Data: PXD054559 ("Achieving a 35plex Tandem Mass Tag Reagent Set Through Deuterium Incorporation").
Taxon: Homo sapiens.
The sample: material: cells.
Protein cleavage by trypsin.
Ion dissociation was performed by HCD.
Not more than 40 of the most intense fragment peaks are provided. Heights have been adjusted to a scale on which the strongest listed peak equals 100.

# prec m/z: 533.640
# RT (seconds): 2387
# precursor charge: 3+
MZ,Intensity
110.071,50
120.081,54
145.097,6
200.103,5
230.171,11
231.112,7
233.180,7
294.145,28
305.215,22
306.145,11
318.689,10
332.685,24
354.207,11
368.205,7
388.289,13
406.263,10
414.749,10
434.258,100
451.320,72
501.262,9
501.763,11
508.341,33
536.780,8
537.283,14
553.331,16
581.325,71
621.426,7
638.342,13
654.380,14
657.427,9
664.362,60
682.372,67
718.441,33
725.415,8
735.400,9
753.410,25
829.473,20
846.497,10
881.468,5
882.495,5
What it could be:
- [+304.2071]-EFTAQN[-17.0265]LGK[+304.2071] (90%)
Formula: C60[13C]14H117N13[15N]4O21 | Calculated mass: 1597.8961 Da | Bonds covered: 8 of 8 | Species: Homo sapiens | Residues whose order the peaks leave open: none
Assigned peaks: 120.08 is immonium F, 200.10 is int. AQ, 305.22 is tag ion, 406.26 is a(1), 434.26 is b(1), 451.32 is y(1), 508.34 is y(2), 553.33 is a(2), 581.33 is b(2), 621.43 is y(3), 654.38 is a(3), 664.36 is b(3)-H2O, 682.37 is b(3), 718.44 is y(4), 725.42 is a(4), 735.40 is b(4)-H2O, 753.41 is b(4), 829.47 is y(5)-NH3, 846.50 is y(5), 881.47 is b(5)